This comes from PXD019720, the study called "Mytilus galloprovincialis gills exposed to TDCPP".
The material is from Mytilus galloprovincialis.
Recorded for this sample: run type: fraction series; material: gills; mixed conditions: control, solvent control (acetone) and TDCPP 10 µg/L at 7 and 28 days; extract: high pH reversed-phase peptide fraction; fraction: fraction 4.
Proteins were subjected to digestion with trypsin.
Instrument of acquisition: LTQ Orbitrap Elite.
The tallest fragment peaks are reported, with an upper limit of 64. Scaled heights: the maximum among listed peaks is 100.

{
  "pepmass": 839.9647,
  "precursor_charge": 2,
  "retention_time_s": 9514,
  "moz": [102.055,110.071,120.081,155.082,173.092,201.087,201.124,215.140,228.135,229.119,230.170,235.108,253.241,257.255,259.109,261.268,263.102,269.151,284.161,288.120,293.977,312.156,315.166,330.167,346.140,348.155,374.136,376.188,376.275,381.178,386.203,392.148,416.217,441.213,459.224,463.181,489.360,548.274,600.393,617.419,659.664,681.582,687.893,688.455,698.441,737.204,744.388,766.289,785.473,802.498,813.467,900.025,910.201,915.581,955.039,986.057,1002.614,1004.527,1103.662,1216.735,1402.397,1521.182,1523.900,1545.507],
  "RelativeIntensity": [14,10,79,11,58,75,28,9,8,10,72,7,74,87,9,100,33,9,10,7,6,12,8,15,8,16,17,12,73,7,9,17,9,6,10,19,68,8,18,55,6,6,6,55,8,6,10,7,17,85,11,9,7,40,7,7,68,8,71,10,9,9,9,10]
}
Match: AEFDLTSLNAQLK[+229.1629]
Est. probability: 0.99
Modified residues: a TMT 6/10/11-plex tag on K13; Formula: C72[13C]4H124N17[15N]O24; Monoisotopic mass: 1677.9140 Da; Matched intensity: 69%; From protein: C1q domain-containing protein (MGAL_10B068460, A0A8B6BRR3); Position in protein: 48-60; Observed mass: 1677.915 Da; Residues whose order the peaks leave open: A1-E2
Interpreted peaks: 802.498 y5; 120.081 imm F; 201.087 b2; 376.275 y1; 230.170 whole tag; 1103.662 y8; 1002.614 y7; 489.360 y2; 173.092 a2; 688.455 y4; 617.419 y3; 915.581 y6; 263.102 int. FD; 201.124 int. SL; 463.181 b4; 600.393 y3-NH3; 374.136 int. EFD-H2O; 392.148 int. EFD; 785.473 y5-NH3; 348.155 b3; 330.167 int. DLT; 102.055 imm E; 312.156 int. DLT-H2O; 376.188 int. FDL; 229.119 int. DL; 1216.735 y9; 386.203 int. SLNA; 215.140 int. LT; 416.217 int. TSLN; 315.166 int. SLN; 228.135 int. LN; 235.108 int. FD-CO